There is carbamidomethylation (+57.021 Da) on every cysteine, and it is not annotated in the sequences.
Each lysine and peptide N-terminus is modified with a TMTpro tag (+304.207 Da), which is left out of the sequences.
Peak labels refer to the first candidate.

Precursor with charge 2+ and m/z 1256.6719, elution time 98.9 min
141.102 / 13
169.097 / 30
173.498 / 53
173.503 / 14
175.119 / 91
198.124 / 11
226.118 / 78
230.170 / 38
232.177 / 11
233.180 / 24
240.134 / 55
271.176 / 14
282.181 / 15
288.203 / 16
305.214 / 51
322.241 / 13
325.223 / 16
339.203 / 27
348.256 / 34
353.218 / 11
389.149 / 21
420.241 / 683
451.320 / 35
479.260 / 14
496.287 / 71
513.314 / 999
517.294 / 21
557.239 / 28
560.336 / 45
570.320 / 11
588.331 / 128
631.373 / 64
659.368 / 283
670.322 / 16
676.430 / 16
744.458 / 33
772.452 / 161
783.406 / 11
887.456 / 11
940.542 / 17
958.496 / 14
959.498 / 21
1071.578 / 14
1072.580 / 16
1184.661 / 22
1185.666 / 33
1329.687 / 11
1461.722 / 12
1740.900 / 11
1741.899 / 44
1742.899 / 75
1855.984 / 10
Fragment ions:
175.119: y1
288.203: y2
513.314: y4
887.456: y8
958.496: y9
1071.578: y10
1184.661: y11
1740.900: y16
420.241: b1
517.294: b2
588.331: b3
659.368: b4
772.452: b5
940.542: b7
271.176: y2-NH3
496.287: y4-NH3
783.406: y7-NH3
570.320: b3-H2O
560.336: a3
631.373: a4
744.458: a5
141.102: int PA-CO
169.097: int PA
198.124: int PQ-CO
226.118: int PQ
240.134: int PAA
282.181: int ALP
339.203: int PQI
353.218: int PAAL
389.149: int LCD
557.239: int PALCD
670.322: int PALCDL
305.214: tag ion
1072.580: y10 iso1
1185.666: y11 iso1
Peptide: DPAALPALCDLLASATDPQIR (0.99)
Monoisotopic mass: 2511.3328 Da
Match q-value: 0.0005
Protein: Importin 4 (Predicted), isoform CRA_b (Ipo4, A6KH24)
Protein positions: 34-54
Residues whose order the peaks leave open: P6-A7, L8-D10, S14-D17, P18-Q19

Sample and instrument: The sample under study is from Rattus norvegicus. Recorded for this sample: material: whole brain. Protease: trypsin. The mass spectrometer used was Orbitrap Fusion, with HCD as the fragmentation method.